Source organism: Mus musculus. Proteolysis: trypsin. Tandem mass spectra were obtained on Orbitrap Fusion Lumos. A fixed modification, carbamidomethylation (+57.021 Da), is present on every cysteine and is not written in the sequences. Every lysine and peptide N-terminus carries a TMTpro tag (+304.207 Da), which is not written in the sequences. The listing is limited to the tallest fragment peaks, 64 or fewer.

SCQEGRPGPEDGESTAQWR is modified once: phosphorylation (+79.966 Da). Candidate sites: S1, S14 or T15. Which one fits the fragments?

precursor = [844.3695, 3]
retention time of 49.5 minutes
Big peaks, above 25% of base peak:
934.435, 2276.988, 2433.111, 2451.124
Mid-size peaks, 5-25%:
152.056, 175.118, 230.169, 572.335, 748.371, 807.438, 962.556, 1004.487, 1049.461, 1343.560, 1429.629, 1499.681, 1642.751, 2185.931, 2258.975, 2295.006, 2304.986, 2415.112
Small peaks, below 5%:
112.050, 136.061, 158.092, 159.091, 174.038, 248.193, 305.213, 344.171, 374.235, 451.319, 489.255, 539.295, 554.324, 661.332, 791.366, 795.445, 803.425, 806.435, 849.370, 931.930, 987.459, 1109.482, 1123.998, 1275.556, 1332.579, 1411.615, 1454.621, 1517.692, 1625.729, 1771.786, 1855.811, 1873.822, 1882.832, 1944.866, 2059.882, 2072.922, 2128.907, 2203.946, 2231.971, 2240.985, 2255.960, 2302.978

Compatible with y8 at 934.435, y13 at 1429.629 and y15 at 1642.751: S1. Not compatible: S14. A fit to y8 at 934.435, y13 at 1429.629 and y15 at 1642.751 is obtained with S1 and not with T15. The modification lies on S1, hence S(+79.97)CQEGRPGPEDGESTAQWR.

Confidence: 99%
Fragment matches: {"158.092": "y1-NH3", "159.091": "immonium W", "175.118": "y1", "305.213": "cleaved tag", "344.171": "y2-NH3", "489.255": "y3", "748.371": "y6", "791.366": "b4-H3PO4", "934.435": "y8", "1004.487": "b6-H3PO4", "1049.461": "y9", "1275.556": "y11", "1332.579": "y12", "1411.615": "y13-H2O", "1429.629": "y13", "1499.681": "b11-H3PO4", "1625.729": "y15-NH3", "1642.751": "y15", "1771.786": "y16", "1873.822": "b15-H3PO4", "1882.832": "y17-NH3", "1944.866": "b16-H3PO4", "2059.882": "y18", "2072.922": "b17-H3PO4"}